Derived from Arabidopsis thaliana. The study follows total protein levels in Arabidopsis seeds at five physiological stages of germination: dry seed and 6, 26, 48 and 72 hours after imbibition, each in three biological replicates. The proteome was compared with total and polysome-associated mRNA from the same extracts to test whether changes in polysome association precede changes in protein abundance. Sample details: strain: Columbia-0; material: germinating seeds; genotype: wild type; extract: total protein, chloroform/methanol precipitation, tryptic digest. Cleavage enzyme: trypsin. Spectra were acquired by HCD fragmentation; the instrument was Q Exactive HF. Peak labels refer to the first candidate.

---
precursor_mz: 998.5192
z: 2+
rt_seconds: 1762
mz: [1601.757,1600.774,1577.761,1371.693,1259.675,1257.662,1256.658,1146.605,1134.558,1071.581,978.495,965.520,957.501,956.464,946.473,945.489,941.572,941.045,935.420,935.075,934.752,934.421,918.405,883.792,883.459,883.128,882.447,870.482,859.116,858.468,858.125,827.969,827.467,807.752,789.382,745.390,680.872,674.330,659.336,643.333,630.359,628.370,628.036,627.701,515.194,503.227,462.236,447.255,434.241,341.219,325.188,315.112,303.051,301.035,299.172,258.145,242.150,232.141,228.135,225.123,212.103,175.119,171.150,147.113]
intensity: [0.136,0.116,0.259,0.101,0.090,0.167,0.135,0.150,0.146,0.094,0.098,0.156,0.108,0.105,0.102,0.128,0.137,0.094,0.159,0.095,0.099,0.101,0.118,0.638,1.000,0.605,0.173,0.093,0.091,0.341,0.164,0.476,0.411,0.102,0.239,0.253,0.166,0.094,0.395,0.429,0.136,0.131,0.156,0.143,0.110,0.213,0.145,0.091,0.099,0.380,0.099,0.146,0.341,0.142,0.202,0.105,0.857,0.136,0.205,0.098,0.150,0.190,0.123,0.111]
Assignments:
147.113  y1+ +K
447.255  y4+ +KN(+0.98)G
659.336  y6+ +PD
1146.605  y11+
1259.675  y12+ +I
680.872  y13++ +T
1134.558  b11-NH3+
Likeliest peptide: ISNYGTTITSLSVPDKN(+0.98)GK 35% or NPLEFTFEKGWAFPRR selected as M+1 5%
Different peptides fit this precursor.
Measured neutral mass: 1995.024 Da